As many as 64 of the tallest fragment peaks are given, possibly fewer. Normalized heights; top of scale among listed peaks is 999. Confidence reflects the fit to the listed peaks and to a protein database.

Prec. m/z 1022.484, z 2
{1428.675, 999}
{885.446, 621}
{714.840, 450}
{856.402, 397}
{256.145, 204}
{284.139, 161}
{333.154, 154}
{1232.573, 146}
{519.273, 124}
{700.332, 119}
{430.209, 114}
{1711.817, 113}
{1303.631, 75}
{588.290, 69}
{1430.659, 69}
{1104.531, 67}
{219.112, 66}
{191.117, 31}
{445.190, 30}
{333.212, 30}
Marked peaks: 333.212 -> y3; 519.273 -> y5; 1232.573 -> y11; 1428.675 -> y13; 714.840 -> y13^2; 1711.817 -> y15; 856.402 -> y15^2; 219.112 -> b2; 333.154 -> b3; 430.209 -> b4; 191.117 -> a2; 256.145 -> int(PW-28); 284.139 -> int(PW)
Best match: AFNPWPVC[Carbamidomethyl]HTSLDGESVK
Estimated probability: 75%
Close rivals: AFNPWPVC[Carbamidomethyl]HSTLDGESVK (confidence 10%)
The evidence is split between these peptides.

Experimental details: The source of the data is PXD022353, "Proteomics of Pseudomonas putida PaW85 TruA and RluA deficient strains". The sample was obtained from Pseudomonas putida KT2440. Sample details: strain: PaW85 (KT2440 isogenic); material: whole cells; genotype: wild type; medium: M9 glucose + casamino acids; time: mid-log phase. The proteins were cleaved with trypsin. Mass spectrometer: LTQ Orbitrap XL.